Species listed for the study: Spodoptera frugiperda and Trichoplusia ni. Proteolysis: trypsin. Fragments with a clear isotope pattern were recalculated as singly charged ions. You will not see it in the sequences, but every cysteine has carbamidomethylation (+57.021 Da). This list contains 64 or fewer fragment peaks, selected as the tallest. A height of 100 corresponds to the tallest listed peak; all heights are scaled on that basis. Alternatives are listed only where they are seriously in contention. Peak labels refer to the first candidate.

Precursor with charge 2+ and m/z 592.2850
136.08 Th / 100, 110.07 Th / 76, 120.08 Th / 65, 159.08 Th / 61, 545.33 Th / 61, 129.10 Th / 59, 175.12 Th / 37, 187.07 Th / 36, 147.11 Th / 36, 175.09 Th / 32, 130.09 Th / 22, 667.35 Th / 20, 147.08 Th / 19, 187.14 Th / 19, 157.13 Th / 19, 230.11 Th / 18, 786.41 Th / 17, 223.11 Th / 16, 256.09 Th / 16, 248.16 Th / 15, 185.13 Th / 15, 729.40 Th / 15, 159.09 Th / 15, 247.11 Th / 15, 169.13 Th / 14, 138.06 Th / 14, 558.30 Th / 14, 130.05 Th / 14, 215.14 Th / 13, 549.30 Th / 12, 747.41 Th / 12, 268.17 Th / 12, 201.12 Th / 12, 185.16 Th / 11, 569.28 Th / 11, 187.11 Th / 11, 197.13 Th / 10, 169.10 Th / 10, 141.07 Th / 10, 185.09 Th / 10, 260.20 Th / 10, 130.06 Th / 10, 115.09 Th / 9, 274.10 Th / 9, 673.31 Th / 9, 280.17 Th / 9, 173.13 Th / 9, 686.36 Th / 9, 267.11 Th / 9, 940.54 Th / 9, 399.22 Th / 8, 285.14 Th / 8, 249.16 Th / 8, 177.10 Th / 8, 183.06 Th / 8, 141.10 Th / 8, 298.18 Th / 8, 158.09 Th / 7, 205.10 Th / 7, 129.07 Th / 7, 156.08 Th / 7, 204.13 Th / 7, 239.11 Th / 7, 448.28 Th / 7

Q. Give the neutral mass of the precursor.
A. Taking the proton mass 1.00728 off the m/z and then multiplying by 2 gives 1182.555 Da.

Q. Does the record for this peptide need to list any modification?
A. Yes, namely oxidation on W5.

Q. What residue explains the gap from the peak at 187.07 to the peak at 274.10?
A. The separation is 87.03, consistent with serine (S) at residue mass 87.03.

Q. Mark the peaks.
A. y(1)+ +K 147.11 | y(2)+ +T 248.16 | y(4)+ +SL 448.28 | y(5)+ +P 545.33 | y(6)+ +W[Oxidation] 747.41 | b(2)+ +DA 187.07 | b(3)+ +S 274.10 | y(1)-H2O+ 129.10 | y(1)-NH3+ 130.09 | y(6)-H2O+ 729.40 | b(3)-H2O+ 256.09 | a(2)+ 159.08 | int PSL-H2O 280.17 | int PSL 298.18 | int PSLT 399.22 | imm(Y) 136.08 | imm(W) 159.09

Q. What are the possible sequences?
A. DASYW[Oxidation]PSLTK, probability 90%

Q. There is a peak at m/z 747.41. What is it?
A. m/z 747.41 corresponds to y(6)+, i.e. the last 6 residues (WPSLTK), charge 1+.

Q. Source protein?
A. SFRICE_021755 (LOC118269919, A0A2H1WE07, Spodoptera frugiperda), residues 87 to 96.

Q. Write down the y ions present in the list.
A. y1, y2, y4, y5 and y6.